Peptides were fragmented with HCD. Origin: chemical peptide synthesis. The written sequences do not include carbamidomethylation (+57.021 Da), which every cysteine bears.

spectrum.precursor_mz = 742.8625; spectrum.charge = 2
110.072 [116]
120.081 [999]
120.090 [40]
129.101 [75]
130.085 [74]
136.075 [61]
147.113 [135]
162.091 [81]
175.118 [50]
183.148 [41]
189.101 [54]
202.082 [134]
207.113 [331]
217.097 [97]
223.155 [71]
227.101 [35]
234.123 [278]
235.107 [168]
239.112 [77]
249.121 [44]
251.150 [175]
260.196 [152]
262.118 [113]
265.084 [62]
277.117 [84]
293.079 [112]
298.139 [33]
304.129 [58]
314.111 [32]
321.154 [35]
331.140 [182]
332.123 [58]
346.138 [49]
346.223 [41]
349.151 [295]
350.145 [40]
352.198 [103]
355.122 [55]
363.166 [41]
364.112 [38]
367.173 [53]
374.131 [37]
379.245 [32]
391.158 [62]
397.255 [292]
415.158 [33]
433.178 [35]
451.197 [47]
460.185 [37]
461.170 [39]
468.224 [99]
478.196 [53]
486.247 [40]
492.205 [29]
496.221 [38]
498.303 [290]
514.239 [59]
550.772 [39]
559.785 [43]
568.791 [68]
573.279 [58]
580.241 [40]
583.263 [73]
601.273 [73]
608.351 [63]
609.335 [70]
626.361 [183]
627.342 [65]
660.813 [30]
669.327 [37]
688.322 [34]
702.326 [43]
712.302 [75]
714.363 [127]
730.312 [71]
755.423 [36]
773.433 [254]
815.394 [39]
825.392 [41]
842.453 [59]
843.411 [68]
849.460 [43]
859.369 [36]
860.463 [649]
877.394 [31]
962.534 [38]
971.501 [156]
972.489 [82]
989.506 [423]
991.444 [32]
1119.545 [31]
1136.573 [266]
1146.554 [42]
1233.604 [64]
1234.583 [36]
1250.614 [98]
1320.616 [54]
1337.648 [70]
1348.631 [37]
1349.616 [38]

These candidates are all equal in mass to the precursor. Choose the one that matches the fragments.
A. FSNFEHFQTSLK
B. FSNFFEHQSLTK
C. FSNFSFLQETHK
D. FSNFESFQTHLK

Option D: FSNFESFQTHLK.

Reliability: 99%
Peak identities: 110.072 imm(H), 120.081 imm(F), 129.101 y1-H2O, 130.085 y1-NH3, 147.113 y1, 202.082 int. SN, 207.113 a2, 217.097 b2-H2O, 223.155 int. HL-CO, 234.123 int. NF-CO, 235.107 b2, 239.112 int. TH, 249.121 int. FE-CO, 251.150 int. HL, 260.196 y2, 262.118 int. NF, 277.117 int. FE, 321.154 a3, 331.140 b3-H2O, 332.123 b3-NH3, 349.151 b3, 352.198 int. THL, 363.166 int. SFQ, 367.173 int. QTH, 379.245 y3-H2O, 391.158 int. NFE, 397.255 y3, 468.224 a4, 478.196 int. SNFE, 486.247 y8-H2O(2+), 496.221 b4, 498.303 y4, 514.239 int. FQTH, 559.785 y9-H2O(2+), 568.791 y9(2+), 608.351 y5-H2O, 609.335 y5-NH3, 626.361 y5, 669.327 y11(2+), 712.302 b6, 755.423 y6-H2O, 773.433 y6, 842.453 y7-H2O, 859.369 b7, 860.463 y7, 971.501 y8-H2O, 972.489 y8-NH3, 989.506 y8, 1119.545 y9-NH3, 1136.573 y9, 1250.614 y10, 1337.648 y11